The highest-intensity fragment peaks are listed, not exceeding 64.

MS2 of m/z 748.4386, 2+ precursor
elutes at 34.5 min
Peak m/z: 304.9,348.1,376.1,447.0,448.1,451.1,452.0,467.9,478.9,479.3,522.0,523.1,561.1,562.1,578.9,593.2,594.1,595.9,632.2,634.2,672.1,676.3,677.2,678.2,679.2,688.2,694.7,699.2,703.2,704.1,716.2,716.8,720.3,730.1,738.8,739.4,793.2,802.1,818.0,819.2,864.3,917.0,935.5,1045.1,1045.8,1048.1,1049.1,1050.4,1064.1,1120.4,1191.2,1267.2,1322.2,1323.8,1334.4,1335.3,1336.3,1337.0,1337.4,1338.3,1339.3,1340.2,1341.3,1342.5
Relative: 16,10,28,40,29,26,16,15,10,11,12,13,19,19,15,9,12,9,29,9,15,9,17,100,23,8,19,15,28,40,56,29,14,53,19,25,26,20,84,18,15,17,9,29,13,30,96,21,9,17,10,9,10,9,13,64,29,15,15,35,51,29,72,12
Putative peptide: [+304.2071]-GAQAAN[+0.9840]VQK[+304.2071]
Confidence: 98%
Modified residues: a TMTpro tag on the N-terminus, deamidation on N6 and a TMTpro tag on K9
Molecular formula: C52[13C]14H112N14[15N]4O20
Calculated mass: 1494.8651 Da
Mass error: -1.7 ppm
Intensity explained: 26%
Neutral mass: 1494.863 Da
Labelled peaks:
678.2	y3
818.0	b6
632.2	b4
703.2	b5
793.2	y4
451.1	y1
739.4	parent-H2O++
679.2	y3 isotope
561.1	b3
819.2	b6 isotope
578.9	y2
864.3	y5
935.5	y6

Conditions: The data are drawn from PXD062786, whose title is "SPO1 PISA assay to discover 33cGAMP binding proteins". The sample was obtained from Bacillus phage SPO1. Sample details: material: phage-infected cell lysate; extract: soluble protein after heat treatment (PISA); multiplexed conditions: buffer control, 3′3′-cGAMP 200 µM, 3′3′-cGG 200 µM; heat gradient 48–58 °C. Digestion of the proteins employed trypsin. The peptide ions were fragmented by CID; the mass spectrometer was Orbitrap Eclipse. Fragment m/z values are accurate only to about 0.5.